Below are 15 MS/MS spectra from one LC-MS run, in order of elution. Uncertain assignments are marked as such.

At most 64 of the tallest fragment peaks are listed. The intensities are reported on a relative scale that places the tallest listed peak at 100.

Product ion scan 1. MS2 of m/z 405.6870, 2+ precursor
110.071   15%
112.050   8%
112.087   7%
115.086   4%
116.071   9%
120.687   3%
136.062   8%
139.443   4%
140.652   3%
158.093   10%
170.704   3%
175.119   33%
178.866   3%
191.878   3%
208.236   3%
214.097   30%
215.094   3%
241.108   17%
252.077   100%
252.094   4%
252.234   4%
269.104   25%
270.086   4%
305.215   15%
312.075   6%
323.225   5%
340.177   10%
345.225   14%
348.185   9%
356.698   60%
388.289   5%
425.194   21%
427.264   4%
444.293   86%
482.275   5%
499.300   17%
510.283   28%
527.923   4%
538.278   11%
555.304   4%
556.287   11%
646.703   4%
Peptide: unknown

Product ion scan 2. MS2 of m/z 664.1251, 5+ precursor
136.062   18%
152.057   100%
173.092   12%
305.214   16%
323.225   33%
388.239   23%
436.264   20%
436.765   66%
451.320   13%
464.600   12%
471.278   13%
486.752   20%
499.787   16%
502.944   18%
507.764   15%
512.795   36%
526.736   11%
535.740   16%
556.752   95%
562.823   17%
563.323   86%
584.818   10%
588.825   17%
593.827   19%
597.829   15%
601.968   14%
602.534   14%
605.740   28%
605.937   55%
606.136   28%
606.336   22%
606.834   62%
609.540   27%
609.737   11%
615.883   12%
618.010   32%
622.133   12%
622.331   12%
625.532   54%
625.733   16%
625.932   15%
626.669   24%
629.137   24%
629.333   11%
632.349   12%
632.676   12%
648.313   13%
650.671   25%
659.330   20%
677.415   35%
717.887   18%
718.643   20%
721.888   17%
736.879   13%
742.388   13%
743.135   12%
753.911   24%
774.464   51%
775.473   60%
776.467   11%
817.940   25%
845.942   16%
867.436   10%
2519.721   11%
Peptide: none found

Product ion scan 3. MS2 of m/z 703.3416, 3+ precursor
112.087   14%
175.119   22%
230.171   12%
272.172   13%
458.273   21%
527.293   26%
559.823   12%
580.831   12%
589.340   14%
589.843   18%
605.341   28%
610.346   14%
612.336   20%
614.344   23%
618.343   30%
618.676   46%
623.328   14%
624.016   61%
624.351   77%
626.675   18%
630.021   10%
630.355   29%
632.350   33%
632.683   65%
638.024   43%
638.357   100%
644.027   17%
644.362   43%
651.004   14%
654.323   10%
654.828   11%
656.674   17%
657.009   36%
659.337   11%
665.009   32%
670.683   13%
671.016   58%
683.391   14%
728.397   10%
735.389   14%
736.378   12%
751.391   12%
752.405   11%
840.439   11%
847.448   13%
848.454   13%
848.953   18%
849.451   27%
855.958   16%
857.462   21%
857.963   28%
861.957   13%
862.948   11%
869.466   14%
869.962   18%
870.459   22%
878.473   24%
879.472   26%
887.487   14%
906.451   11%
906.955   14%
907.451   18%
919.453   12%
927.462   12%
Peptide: none found

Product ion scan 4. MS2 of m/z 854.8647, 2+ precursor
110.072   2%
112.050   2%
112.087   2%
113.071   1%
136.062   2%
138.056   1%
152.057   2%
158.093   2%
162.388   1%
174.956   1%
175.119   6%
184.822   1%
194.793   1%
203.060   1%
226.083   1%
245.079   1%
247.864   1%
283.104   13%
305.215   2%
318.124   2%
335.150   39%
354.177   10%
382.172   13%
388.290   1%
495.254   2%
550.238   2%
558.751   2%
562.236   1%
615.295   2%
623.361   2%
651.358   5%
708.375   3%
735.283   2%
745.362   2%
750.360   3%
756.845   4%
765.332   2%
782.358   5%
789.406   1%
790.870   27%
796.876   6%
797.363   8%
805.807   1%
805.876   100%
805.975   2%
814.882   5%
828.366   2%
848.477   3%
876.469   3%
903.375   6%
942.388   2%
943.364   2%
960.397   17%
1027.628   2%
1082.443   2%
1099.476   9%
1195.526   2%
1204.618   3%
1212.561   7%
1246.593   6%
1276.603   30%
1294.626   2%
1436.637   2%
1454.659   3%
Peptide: [+42.0106]-S[+79.9663]GGGVIRGPAGNNDC[+57.0215]R
Certainty: very high
Mods: acetylation on the N-terminus, phosphorylation on S1 and carbamidomethylation on C15 | Calculated monoisotopic mass: 1707.7148 Da | Order not shown by the fragments: G2-V5, P9-A10, G11-D14
Fragment ions: 112.087 immonium R-NH3, 158.093 y1-NH3, 175.119 y1, 226.083 b3-H3PO4, 283.104 b4-H3PO4, 318.124 y2-NH3, 335.150 y2, 382.172 b5-H3PO4, 495.254 b6-H3PO4, 550.238 y10-NH3^2, 558.751 y10^2, 615.295 y11^2, 651.358 b7-H3PO4, 708.375 b8-H3PO4, 735.283 y6, 750.360 y15^2, 805.876 precursor-H3PO4^2, 876.469 b10-H3PO4, 903.375 y8, 942.388 y9-H2O, 943.364 y9-NH3, 960.397 y9, 1099.476 y10-NH3, 1212.561 y11-NH3, 1276.603 b14-H3PO4, 1436.637 b15-H3PO4

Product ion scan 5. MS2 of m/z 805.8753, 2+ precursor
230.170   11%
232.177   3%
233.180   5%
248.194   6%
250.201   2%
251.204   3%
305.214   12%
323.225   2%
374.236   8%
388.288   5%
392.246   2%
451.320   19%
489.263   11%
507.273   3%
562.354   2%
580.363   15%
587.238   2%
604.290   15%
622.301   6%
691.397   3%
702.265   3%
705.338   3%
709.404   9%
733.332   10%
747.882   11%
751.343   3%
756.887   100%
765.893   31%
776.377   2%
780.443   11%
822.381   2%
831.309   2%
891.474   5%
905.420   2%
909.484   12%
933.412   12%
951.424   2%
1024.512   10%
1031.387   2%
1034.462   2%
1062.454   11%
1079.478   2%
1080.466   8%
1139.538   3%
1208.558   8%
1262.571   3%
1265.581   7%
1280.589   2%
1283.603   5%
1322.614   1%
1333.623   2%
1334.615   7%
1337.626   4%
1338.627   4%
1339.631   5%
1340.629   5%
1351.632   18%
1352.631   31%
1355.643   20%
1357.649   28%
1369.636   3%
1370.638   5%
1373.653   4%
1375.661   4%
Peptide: no peptide assigned

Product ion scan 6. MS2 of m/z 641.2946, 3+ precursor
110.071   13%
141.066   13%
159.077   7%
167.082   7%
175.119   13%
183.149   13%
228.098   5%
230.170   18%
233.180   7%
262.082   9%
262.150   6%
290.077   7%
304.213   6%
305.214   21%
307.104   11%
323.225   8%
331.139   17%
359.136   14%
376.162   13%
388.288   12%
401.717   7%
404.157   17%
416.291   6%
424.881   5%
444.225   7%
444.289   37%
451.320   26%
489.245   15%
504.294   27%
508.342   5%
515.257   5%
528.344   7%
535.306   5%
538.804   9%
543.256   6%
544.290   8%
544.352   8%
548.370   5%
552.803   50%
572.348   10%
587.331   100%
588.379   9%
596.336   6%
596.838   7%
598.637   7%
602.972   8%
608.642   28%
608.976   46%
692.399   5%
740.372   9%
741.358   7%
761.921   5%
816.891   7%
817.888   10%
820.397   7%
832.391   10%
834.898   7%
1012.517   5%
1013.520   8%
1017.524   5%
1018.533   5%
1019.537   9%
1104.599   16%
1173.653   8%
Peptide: unassigned

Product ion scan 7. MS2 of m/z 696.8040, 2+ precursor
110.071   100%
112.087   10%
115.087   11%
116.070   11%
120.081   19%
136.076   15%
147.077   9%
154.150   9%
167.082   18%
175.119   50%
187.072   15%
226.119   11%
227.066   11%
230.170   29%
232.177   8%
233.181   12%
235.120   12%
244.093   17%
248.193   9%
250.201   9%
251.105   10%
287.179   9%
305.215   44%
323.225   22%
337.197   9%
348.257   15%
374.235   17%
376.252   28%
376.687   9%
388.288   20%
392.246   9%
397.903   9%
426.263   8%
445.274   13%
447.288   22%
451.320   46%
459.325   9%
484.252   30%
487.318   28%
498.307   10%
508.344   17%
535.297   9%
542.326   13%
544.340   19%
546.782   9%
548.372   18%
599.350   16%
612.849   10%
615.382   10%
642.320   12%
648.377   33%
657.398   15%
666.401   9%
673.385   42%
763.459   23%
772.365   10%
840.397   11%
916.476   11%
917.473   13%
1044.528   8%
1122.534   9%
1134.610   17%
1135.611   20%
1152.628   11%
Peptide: not identified

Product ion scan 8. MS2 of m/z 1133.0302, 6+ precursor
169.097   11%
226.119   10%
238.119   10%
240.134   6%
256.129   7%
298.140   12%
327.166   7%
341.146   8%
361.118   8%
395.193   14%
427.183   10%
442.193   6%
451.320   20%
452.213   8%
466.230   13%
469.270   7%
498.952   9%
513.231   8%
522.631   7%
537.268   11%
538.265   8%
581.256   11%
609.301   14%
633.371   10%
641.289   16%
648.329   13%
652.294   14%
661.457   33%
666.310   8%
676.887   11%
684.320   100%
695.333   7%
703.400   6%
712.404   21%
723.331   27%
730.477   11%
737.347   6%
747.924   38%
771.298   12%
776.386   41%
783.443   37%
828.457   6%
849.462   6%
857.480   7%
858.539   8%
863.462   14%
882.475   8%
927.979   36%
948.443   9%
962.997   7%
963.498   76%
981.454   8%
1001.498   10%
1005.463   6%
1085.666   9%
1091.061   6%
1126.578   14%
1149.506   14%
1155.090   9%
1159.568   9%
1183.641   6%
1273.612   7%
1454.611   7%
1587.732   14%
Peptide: unknown

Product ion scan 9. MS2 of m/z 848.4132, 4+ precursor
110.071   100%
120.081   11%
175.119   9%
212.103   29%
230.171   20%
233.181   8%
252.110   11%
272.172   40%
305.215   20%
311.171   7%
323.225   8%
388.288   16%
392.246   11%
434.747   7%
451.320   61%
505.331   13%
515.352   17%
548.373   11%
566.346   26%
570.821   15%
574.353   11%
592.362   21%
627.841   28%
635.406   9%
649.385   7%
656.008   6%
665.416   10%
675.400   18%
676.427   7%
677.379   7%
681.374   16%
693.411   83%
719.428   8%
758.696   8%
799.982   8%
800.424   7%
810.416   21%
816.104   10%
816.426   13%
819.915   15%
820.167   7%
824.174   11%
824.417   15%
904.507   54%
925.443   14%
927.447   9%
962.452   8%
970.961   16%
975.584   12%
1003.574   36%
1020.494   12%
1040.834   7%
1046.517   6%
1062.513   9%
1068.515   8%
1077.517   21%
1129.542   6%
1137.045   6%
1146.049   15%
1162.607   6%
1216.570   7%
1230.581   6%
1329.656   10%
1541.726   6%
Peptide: not identified

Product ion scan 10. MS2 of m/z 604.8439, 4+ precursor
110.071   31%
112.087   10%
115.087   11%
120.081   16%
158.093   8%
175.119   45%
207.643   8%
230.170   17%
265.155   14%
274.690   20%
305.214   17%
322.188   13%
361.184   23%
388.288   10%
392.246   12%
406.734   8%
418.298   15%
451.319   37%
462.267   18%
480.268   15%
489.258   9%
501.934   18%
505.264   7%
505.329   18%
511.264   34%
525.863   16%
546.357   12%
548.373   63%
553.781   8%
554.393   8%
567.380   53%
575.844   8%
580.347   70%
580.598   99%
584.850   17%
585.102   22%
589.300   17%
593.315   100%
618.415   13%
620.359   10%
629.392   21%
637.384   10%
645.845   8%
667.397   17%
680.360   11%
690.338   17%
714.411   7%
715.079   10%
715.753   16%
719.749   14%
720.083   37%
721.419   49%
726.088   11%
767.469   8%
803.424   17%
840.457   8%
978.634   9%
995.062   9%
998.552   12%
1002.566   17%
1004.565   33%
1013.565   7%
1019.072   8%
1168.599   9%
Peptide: [+304.2071]-SLIK[+304.2071]T[+79.9663]PERLSLEGER
Certainty: very high
Mods: a TMTpro tag on the N-terminus, a TMTpro tag on K4 and phosphorylation on T5 | Calculated monoisotopic mass: 2415.3384 Da | Order not shown by the fragments: P6-E7, S10-E12, G13-E14
Fragment ions: 112.087 immonium R-NH3, 158.093 y1-NH3, 175.119 y1, 305.214 tag ion, 361.184 y3, 392.246 b1, 480.268 y8^2, 505.329 b2, 525.863 b4^2, 567.380 b5-H3PO4^2, 580.347 precursor-H3PO4^4, 580.598 precursor-H3PO4^4+i, 593.315 y10^2, 618.415 b3, 690.338 y6, 803.424 y7, 1168.599 y10-NH3

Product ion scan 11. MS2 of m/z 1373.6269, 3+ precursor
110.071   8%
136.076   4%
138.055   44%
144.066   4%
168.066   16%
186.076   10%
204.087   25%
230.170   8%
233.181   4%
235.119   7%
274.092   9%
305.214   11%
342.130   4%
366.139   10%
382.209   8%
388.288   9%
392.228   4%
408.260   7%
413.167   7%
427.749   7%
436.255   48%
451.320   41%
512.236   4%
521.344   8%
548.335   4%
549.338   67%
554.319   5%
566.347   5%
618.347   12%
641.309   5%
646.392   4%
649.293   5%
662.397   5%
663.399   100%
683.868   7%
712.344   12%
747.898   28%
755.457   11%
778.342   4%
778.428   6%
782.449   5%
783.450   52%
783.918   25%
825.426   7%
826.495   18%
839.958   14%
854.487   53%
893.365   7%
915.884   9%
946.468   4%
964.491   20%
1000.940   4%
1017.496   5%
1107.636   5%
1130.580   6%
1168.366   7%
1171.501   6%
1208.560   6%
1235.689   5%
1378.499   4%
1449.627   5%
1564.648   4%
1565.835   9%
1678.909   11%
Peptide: unidentified

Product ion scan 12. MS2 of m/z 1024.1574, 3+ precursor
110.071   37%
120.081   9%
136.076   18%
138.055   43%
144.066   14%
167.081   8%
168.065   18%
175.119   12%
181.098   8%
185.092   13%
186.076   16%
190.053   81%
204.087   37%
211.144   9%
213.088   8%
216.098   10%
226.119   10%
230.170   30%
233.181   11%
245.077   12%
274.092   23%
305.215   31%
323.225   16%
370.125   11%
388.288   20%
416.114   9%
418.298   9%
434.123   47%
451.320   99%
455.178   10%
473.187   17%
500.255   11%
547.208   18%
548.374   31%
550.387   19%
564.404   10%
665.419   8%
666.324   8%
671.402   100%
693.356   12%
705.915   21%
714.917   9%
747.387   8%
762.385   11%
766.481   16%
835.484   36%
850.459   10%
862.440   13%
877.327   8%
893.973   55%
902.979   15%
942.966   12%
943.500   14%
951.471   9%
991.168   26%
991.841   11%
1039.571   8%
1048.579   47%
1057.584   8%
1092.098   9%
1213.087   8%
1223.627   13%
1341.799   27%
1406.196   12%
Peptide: [+42.0106]-M[+15.9949]EDLDQSPLVSSSDS[+79.9663]PPRPQPAFK[+304.2071]
Certainty: low
Lower-ranked matches: [+42.0106]-M[+15.9949]EDLDQSPLVSS[+79.9663]SDSPPRPQPAFK[+304.2071] [very low]; [+42.0106]-M[+15.9949]EDLDQSPLVSSS[+79.9663]DSPPRPQPAFK[+304.2071] [very low]
Fragment ions (first sequence): 120.081 immonium F, 167.081 int. SP-H2O, 185.092 int. SP, 190.053 b1, 211.144 int. PL, 216.098 int. QS, 226.119 int. PQ, 245.077 int. ED, 305.215 tag ion, 370.125 b3-CH4SO, 416.114 b3-H2O, 434.123 b3, 451.320 y1, 473.187 int. EDLD, 547.208 b4, 671.402 y9^2, 705.915 y10-H3PO4^2, 766.481 y4, 850.459 y13-H3PO4^2, 877.327 b7, 893.973 y14-H3PO4^2, 942.966 y14^2, 1048.579 y17-H3PO4^2, 1092.098 y18-H3PO4^2, 1341.799 y9

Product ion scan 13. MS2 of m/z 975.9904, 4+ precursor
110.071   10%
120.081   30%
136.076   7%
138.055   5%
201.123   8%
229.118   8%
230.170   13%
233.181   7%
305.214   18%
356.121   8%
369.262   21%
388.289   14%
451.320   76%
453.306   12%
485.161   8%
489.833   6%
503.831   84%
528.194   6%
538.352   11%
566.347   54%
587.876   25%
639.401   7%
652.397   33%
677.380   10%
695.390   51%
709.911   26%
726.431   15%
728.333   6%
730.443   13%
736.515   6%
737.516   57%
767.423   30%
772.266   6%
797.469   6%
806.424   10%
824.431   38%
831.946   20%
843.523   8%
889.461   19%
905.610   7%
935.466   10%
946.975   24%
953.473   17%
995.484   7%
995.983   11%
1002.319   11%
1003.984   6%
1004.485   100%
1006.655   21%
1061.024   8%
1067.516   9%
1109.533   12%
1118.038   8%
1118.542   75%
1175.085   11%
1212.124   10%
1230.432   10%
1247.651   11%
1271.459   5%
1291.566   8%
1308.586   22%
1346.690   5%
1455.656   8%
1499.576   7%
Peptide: unidentified

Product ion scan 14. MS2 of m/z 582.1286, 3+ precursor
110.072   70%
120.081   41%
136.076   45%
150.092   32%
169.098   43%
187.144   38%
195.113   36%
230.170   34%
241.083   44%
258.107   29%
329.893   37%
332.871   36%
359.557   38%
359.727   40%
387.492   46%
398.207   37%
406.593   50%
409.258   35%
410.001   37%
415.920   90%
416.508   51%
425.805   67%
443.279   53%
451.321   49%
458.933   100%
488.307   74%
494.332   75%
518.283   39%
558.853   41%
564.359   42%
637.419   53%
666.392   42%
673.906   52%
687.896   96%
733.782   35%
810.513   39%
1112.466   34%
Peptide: no reliable match

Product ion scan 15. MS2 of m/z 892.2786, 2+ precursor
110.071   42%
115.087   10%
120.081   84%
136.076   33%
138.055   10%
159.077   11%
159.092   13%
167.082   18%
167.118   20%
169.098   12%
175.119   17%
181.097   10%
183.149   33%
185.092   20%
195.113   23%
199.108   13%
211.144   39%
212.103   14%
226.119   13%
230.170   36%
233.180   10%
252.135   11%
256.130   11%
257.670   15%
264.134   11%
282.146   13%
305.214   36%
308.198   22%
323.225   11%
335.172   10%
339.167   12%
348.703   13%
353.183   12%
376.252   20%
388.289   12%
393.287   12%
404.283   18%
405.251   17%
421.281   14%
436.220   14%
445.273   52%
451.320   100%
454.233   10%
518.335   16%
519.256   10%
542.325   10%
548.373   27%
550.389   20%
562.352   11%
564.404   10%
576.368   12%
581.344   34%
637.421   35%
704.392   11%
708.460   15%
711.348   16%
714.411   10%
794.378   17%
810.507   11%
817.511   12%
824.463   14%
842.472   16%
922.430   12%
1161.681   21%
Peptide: none found

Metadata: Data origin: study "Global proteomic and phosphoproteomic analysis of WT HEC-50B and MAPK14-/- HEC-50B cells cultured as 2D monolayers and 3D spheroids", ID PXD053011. The sample was prepared from Homo sapiens. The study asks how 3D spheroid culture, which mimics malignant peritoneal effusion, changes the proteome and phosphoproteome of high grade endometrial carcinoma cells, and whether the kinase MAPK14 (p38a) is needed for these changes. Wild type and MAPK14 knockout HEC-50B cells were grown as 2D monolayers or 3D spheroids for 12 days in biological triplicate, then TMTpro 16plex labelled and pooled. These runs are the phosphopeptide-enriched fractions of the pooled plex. Sample conditions: strain: HEC-50B; material: cells; time: 12 days culture; extract: phosphopeptides (Fe-NTA enrichment); mixed conditions: wild type and MAPK14 knockout, 2D monolayer and 3D spheroid; fraction: 2. Proteins were cut into peptides with trypsin. Measured on Orbitrap Exploris 480 (HCD).